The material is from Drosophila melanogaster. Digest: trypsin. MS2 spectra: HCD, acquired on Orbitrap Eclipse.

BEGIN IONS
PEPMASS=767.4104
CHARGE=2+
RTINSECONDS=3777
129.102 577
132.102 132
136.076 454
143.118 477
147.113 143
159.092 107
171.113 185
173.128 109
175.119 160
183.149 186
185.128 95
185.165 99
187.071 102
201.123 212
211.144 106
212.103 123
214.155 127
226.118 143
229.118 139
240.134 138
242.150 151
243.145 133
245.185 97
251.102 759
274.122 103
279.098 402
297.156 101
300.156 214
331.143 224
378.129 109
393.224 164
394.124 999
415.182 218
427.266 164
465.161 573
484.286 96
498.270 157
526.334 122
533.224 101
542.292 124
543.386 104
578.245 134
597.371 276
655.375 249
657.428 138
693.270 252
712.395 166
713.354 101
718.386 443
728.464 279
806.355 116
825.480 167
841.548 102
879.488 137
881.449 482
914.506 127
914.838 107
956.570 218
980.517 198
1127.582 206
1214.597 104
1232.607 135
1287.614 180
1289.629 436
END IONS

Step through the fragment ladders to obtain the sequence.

At charge 2+, a precursor m/z of 767.4104 gives a neutral mass of 1532.806 Da.

y series from the C-terminal end, starting value H2O + H+ (19.018):
y1 132.102: +113.084 = L/I
y2 245.185: +113.083 = L/I
y? 543.386: +298.201 = a gap, left open
y? 657.428: +114.042 = N
y? 728.464: +71.036 = A
y? 841.548: +113.084 = L/I
y? 956.570: +115.022 = D
Intact peptide (MH+) less the final y ion: 577.24 = a gap, left open

b ions, from the N-terminus, starting at a proton (1.007):
b2 279.098: +278.091 = a gap consistent with D + Y, or F + M, or M + M(+15.99)
b3 394.124: +115.026 = D
b4 465.161: +71.037 = A
b5 578.245: +113.084 = L/I
b6 693.270: +115.025 = D
b7 806.355: +113.085 = L/I
b? 1232.607: +426.252 = a gap, left open
b? 1289.629: +57.022 = G
Last b ion to MH+ minus water: 226.17 = possibly L/I + L/I

Given the precursor mass, the b ion at 1232.607 and the y ion at 543.386 break bonds that are 241.17 apart: a gap consistent with K + L/I

The steps fix [gap 278.091]DALDLAN[gap 241.17]GLL, where a mass stands for residues that they leave open. Any L could be I.

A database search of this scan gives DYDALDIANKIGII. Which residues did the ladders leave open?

278.091 = DY (calculated 278.090)
241.17 = KI (calculated 241.179)
Total: 1532.809 Da calculated, 1532.806 Da from the precursor.

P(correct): 99%
Annotation: 132.102 (y1), 136.076 (Y immonium), 143.118 (IG-CO internal), 171.113 (IG internal), 185.128 (AL internal), 187.071 (DA internal), 201.123 (LD-CO internal), 229.118 (LD internal), 243.145 (NK internal), 245.185 (y2), 251.102 (a2), 279.098 (b2), 300.156 (DAL internal), 394.124 (b3), 415.182 (DALD internal), 427.266 (IANK internal), 465.161 (b4), 543.386 (y5), 578.245 (b5), 657.428 (y6), 693.270 (b6), 728.464 (y7), 806.355 (b7), 841.548 (y8), 956.570 (y9), 1214.597 (b11-H2O), 1232.607 (b11), 1289.629 (b12)